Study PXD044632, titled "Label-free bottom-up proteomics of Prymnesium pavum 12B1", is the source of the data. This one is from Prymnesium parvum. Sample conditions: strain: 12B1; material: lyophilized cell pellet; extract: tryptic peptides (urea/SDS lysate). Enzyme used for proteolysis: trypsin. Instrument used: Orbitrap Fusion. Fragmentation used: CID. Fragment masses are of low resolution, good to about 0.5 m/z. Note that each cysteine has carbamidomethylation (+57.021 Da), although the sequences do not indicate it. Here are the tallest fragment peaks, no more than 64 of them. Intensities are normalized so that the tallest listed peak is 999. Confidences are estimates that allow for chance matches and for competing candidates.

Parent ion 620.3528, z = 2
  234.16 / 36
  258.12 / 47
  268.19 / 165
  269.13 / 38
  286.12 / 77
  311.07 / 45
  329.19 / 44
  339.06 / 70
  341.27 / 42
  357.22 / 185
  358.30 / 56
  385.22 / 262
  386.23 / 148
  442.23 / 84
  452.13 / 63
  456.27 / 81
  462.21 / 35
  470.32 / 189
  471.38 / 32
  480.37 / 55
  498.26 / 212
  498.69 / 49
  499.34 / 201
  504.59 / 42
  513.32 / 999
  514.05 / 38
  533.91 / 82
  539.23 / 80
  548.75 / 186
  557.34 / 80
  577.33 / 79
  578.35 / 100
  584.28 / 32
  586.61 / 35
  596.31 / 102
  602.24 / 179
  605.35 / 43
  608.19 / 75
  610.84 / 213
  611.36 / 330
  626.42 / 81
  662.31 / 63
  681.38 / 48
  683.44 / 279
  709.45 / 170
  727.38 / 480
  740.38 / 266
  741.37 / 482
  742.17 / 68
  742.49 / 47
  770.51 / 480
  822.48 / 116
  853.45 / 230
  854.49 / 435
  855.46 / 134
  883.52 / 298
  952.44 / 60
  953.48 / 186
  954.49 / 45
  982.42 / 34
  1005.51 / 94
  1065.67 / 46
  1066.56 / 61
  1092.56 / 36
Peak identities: 258.12 (b3), 329.19 (a4), 357.22 (b4), 358.30 (b4 isotope), 442.23 (a5 or y8++), 470.32 (b5), 471.38 (b5 isotope), 513.32 (y4), 539.23 (b6-H2O), 557.34 (b6), 596.31 (b7-H2O), 611.36 (precursor-H2O++), 626.42 (y5), 683.44 (y6), 709.45 (b8-H2O), 727.38 (b8), 770.51 (y7), 883.52 (y8), 952.44 (b10), 1065.67 (b11)
Candidate: EGAVLSGIPQLR (prob. 0.99)
Modified residues: none | Chemical formula: C54H94N16O17 | Calculated mass: 1238.6983 Da | Precursor error: -5.8 ppm | Share of listed intensity explained: 45% | Bond coverage: 8 of 11 | Measured neutral mass: 1238.691 Da | Order taken from the database: E1-A3, P9-Q10